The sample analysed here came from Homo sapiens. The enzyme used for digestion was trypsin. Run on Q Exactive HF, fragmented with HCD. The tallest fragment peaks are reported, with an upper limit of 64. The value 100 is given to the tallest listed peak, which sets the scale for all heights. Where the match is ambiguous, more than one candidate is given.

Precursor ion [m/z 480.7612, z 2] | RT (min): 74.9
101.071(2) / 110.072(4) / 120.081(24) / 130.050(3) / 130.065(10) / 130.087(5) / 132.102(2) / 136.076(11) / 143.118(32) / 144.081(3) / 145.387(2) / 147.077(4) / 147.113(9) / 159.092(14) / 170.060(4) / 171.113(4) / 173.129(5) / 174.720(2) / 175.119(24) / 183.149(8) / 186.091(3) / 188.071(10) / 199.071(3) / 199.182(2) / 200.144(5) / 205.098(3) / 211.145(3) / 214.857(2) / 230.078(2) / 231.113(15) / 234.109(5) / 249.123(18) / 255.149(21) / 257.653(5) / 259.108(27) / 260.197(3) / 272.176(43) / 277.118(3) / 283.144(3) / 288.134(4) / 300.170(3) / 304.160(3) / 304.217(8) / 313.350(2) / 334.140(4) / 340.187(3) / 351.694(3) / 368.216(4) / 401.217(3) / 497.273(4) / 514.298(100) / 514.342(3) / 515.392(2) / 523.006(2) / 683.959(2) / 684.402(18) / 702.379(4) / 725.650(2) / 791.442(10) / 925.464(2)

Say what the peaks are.
imm F 120.081; int(GI-CO) 143.118; int(GI) 171.113; y1 175.119; int(IP-CO) 183.149; int(FG) 205.098; int(IP) 211.145; a2 249.123; y4^2 257.653; b2-H2O 259.108; b2 277.118; y2 304.160; b3 334.140; int(PIE) 340.187; y4-NH3 497.273; y4 514.298; y6 684.402

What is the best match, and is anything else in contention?
EFGIPIER (prob. 0.95)

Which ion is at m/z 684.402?
m/z 684.402 is identified as y6, representing the last 6 residues (GIPIER), charge 1+.